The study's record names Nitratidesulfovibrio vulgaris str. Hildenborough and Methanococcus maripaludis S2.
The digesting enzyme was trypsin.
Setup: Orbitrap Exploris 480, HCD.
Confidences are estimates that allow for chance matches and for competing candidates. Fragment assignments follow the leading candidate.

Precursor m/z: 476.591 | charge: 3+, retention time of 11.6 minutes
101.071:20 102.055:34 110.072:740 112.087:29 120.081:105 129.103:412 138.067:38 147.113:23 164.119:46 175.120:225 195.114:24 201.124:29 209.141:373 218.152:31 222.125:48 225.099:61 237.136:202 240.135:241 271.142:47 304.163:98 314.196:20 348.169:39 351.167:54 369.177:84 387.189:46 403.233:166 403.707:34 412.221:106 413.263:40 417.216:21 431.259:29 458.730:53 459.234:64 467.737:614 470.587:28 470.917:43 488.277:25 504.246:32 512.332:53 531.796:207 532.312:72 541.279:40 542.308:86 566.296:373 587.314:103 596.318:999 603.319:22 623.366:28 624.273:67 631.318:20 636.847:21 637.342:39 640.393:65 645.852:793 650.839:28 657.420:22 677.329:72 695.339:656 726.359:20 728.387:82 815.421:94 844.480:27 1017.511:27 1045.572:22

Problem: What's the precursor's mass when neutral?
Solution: A neutral mass of 1426.751 Da follows from (m/z − 1.00728) × 3.

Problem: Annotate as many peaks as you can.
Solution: 175.120 -> y1 +R, 657.420 -> y5, 431.259 -> y7++ +GF, 488.277 -> y8++ +N, 531.796 -> y9++ +S, 596.318 -> y10++ +E, 645.852 -> y11++ +V, 237.136 -> b2 +HV, 624.273 -> b6, 314.196 -> y2-NH3, 413.263 -> y3-NH3, 512.332 -> y4-NH3, 640.393 -> y5-NH3, 844.480 -> y7-NH3, 587.314 -> y10-H2O++, 636.847 -> y11-H2O++, 637.342 -> y11-NH3++, 348.169 -> b3-H2O, 209.141 -> a2, 470.587 -> parent-H2O+++, 470.917 -> parent-NH3+++, 101.071 -> immonium Q, 102.055 -> immonium E, 110.072 -> immonium H, 112.087 -> immonium R-NH3, 120.081 -> immonium F

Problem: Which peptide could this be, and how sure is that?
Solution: HVESNGFQVVRR
Assignment confidence: almost certain

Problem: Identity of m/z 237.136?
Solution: Ion: b2. m/z: 237.136. Corresponds to the first 2 residues (HV), charge 1+.

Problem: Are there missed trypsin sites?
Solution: Missed cleavages: 1; C-terminal to R11.

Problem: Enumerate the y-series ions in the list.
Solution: y1, y5, y7, y8, y9, y10 and y11.